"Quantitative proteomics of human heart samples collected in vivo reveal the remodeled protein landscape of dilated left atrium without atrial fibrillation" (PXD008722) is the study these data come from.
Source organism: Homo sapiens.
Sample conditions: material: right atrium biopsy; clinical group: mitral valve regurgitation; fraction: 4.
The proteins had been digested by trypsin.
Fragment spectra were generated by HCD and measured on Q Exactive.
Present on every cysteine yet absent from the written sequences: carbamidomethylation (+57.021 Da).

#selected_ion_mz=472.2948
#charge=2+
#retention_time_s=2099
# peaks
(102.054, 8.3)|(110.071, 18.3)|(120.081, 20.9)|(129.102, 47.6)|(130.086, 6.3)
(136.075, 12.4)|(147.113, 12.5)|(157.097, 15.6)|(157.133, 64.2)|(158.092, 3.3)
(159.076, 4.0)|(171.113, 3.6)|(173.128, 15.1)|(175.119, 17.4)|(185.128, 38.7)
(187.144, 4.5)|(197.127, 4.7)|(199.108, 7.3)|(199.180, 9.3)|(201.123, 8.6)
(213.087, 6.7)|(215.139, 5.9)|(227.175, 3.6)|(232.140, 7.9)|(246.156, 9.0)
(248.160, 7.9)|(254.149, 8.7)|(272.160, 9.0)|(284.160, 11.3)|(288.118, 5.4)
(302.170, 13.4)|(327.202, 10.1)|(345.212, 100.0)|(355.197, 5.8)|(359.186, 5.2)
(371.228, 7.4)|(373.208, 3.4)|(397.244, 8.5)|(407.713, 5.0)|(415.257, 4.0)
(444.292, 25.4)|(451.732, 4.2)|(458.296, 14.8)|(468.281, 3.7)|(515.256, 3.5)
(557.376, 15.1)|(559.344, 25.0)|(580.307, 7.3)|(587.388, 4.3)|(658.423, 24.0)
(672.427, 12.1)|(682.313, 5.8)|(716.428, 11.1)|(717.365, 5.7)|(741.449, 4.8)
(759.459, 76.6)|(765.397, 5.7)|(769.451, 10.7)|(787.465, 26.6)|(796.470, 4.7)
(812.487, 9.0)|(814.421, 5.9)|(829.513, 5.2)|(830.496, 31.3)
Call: LASLTLPTK (0.99)
Modified residues: none
Elemental formula: C43H78N10O13
Monoisotopic mass: 942.5750 Da
Precursor mass error: +0.1 ppm
Intensity explained: 64%
Source protein: Leucine-rich repeat-containing protein 14B (LRRC14B, A6NHZ5)
Residues: 241-249
Species: Homo sapiens
Precursor neutral mass: 942.575 Da
What each peak is: 147.11 = y1+ +K, 248.16 = y2+ +T, 345.21 = y3+ +P, 458.30 = y4+ +L, 559.34 = y5+ +T, 672.43 = y6+ +L, 759.46 = y7+ +S, 830.50 = y8+ +A, 185.13 = b2+ +LA, 272.16 = b3+ +S, 129.10 = y1-H2O+, 130.09 = y1-NH3+, 327.20 = y3-H2O+, 741.45 = y7-H2O+, 371.23 = y7-H2O++, 812.49 = y8-H2O+, 254.15 = b3-H2O+, 468.28 = b5-H2O+, 157.13 = a2+, 159.08 = int AS, 171.11 = int PT-CO, 173.13 = int SL-CO, 187.14 = int LT-CO, 197.13 = int LT-H2O, 199.11 = int PT, 201.12 = int SL, 215.14 = int LT, 284.16 = int SLT-H2O, 302.17 = int SLT, 373.21 = int ASLT, 415.26 = int SLTL